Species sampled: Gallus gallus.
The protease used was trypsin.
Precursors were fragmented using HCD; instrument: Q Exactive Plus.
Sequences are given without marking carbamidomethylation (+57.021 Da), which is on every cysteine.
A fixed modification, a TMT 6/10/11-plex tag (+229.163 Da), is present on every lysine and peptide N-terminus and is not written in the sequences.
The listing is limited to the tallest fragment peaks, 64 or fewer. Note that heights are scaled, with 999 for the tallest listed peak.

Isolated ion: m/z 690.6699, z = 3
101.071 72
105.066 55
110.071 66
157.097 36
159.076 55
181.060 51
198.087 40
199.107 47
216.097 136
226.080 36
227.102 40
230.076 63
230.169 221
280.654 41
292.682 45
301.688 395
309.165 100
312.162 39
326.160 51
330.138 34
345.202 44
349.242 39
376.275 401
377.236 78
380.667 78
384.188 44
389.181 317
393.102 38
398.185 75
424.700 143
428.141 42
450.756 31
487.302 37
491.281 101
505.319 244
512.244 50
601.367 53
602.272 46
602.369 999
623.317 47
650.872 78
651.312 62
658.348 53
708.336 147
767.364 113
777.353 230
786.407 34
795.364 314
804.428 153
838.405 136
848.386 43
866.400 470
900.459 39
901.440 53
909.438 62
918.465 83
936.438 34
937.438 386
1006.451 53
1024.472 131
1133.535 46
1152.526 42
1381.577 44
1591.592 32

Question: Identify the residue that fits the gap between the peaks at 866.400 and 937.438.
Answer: Peak-to-peak difference 71.038; matches alanine (A), residue mass 71.037.

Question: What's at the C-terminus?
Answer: It is lysine (K).

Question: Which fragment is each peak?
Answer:
- imm(Q), 101.071
- internal SA, 159.076
- internal SQ-H2O, 198.087
- internal PE-CO, 199.107
- internal SQ, 216.097
- internal PE, 227.102
- internal ND, 230.076
- tag ion, 230.169
- y3-H2O²⁺, 292.682
- y3²⁺, 301.688
- internal SQN, 330.138
- y4²⁺, 345.202
- a1, 349.242
- y1, 376.275
- b1, 377.236
- y2-H2O, 487.302
- b2, 491.281
- y2, 505.319
- y3, 602.369
- a3, 623.317
- b3, 651.312
- b4, 708.336
- a5, 767.364
- b5-H2O, 777.353
- b5, 795.364
- y5, 804.428
- a6, 838.405
- b6-H2O, 848.386
- b6, 866.400
- y6-H2O, 900.459
- y6-NH3, 901.440
- a7, 909.438
- y6, 918.465
- b7, 937.438
- b8-H2O, 1006.451
- b8, 1024.472
- b9, 1152.526

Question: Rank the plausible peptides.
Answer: FNCGSAASQNDSPEK
Probability: 99%